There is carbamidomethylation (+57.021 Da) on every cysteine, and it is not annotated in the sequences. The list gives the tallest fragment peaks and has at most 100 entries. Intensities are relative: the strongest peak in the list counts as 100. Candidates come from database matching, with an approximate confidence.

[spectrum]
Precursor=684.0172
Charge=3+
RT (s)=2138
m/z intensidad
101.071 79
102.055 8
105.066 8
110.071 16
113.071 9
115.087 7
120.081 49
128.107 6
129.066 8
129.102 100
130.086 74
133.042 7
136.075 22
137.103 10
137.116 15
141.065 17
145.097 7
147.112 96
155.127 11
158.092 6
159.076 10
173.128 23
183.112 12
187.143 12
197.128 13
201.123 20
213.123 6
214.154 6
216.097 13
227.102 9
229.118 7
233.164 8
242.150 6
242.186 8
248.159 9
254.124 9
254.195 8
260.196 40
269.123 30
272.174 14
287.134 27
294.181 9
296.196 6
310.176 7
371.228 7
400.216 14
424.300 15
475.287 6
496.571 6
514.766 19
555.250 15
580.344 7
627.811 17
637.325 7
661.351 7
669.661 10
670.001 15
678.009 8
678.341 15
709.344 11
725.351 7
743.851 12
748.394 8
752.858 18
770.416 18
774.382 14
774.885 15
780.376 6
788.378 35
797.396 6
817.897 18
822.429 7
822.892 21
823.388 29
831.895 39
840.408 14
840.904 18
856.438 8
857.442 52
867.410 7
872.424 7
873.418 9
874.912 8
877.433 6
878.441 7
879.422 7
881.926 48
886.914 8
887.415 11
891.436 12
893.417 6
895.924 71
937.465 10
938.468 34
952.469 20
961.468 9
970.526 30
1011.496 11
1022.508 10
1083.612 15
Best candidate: [Delta:H(2)C(2)]-NREELGFRPEYSASQLK - long shot
Peak identities:
immonium Q: 101.07
immonium E: 102.06
a1+: 113.07
immonium F: 120.08
y1-H2O+: 129.10
y1-NH3+: 130.09
immonium Y: 136.08
b1+: 141.07
y1+: 147.11
internal SA: 159.08
internal QL-CO: 214.15
internal SQ: 216.10
internal PE: 227.10
internal QL: 242.15
y2-H2O+: 242.19
y2+: 260.20
b4-H2O++: 269.12
internal ASQ: 287.13
y3-NH3+: 371.23
internal ASQL: 400.22
y4+: 475.29
b8++: 514.77
b4+: 555.25
b10++: 627.81
y16+++: 637.33
p-H2O+++: 678.01
p-NH3+++: 678.34
b11++: 709.34
b6+: 725.35
b12-H2O++: 743.85
y13++: 748.39
b12++: 752.86
b13++: 788.38
b14-H2O++: 822.89
b14-NH3++: 823.39
b14++: 831.90
b7+: 872.42
y15++: 877.43
b15-H2O++: 886.91
b15-NH3++: 887.42
b15++: 895.92
b16++: 952.47
b8-NH3+: 1011.50
y9+: 1022.51

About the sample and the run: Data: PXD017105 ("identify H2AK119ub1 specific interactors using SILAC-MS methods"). The sample comes from Homo sapiens. Digestion: trypsin. Peptides were fragmented with HCD and the spectra were recorded on Q Exactive.